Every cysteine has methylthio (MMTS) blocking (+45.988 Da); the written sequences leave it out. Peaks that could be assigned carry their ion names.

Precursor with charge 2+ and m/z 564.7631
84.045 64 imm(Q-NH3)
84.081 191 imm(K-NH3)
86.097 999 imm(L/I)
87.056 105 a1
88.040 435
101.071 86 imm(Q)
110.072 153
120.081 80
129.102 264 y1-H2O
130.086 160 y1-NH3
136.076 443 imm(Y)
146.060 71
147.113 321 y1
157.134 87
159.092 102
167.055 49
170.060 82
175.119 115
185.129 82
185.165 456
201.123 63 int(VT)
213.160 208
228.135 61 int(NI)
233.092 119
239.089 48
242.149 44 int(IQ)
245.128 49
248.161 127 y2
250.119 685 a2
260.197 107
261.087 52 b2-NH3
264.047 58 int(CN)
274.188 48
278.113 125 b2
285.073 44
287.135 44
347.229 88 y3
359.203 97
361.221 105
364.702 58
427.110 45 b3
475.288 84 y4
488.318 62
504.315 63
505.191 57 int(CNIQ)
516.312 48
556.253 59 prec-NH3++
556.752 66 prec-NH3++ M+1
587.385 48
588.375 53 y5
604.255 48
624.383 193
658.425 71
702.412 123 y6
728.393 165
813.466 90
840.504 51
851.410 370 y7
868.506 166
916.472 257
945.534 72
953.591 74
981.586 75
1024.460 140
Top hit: NYCNIQVTK (very high, 99%)
Chemical formula: C47H77N13O15S2 | Monoisotopic mass: 1127.5104 Da | Precursor error: +1.1 ppm | Bond coverage: 7 of 8 | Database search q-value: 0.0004 | Protein match: Coatomer subunit delta (ARCN1, P48444) | Taxon: Homo sapiens | Residues the ladder does not order: N1-Y2

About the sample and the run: The origin of the sample is Homo sapiens. The sample: strain: HEK293T; material: cells (anti-FLAG immunoprecipitate); time: 48 h after transfection. Protease: trypsin. The instrument was Q Exactive, and the fragmentation method was HCD.